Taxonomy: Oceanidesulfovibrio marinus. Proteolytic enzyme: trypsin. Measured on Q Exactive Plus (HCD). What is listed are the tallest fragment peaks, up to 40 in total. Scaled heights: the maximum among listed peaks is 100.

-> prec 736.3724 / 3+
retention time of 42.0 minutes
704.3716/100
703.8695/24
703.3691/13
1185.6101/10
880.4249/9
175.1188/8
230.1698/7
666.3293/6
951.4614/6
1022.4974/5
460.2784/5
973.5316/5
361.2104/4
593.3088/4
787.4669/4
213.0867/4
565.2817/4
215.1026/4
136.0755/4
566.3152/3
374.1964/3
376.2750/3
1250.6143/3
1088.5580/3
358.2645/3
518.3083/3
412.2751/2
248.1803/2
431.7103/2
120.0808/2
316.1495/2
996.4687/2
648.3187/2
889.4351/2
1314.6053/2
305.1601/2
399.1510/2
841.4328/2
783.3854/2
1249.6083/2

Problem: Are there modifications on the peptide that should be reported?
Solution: Yes. Modification entry: a TMT 6/10/11-plex tag on the N-terminus.

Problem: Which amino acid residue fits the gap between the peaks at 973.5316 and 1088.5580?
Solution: Between the peaks lies a gap of 115.0264, matching aspartate (D), for which the residue mass is 115.0269.

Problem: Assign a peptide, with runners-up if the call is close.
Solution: [TMT6plex]-DGYTVDAAPDGESAVELLR
Confidence: very strong, 99%

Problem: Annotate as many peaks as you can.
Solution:
- y11, 1185.61
- b6, 880.42
- y1, 175.12
- whole tag, 230.17
- b4, 666.33
- b7, 951.46
- b8, 1022.50
- y9, 973.53
- y11^2, 593.31
- y7, 787.47
- b3, 565.28
- Y immonium, 136.08
- y10, 1088.56
- internal TVD, 316.15
- b4-18, 648.32
- internal PDGE, 399.15

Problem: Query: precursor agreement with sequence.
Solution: The calculated m/z is 736.3725, so the error is -0.1 ppm.